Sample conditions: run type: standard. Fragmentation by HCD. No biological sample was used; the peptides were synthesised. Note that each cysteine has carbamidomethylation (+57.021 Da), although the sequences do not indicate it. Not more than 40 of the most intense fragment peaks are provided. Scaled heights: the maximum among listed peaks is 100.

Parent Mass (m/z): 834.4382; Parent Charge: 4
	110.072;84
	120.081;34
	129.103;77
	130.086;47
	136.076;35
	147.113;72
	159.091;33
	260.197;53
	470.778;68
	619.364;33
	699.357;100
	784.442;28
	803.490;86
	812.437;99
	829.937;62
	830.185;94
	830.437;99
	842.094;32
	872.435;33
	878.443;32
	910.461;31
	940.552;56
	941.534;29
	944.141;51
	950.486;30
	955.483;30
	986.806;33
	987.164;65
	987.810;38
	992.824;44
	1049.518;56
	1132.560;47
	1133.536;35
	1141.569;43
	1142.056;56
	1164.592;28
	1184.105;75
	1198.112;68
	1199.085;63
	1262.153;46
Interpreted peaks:
- y1 +K, 147.113
- y2 +L, 260.197
- y7, 803.490
- y8 +H, 940.552
- y8^2, 470.778
- y11^2 +PSI, 619.364
- y22^2, 1262.153
- b6, 699.357
- b7 +I, 812.437
- b16^2, 955.483
- b18^2 +TS, 1049.518
- b20^2 +PS, 1141.569
- b21^2 +I, 1198.112
- b23^3 +HT, 878.443
- b26^3 +LTE, 992.824
- y1-H2O, 129.103
- y1-NH3, 130.086
- b20-H2O^2, 1132.560
- precursor-H2O^4, 829.937
- precursor-NH3^4, 830.185
- immonium H, 110.072
- immonium W, 159.091
- precursor-NH3^4 isotope, 830.437
First choice: AREGVWIPVSMDRPWETSPSIHTLTEVLK (prob. 90%)
Modified residues: none; Precursor error: +1.7 ppm; Bond coverage: 11 of 28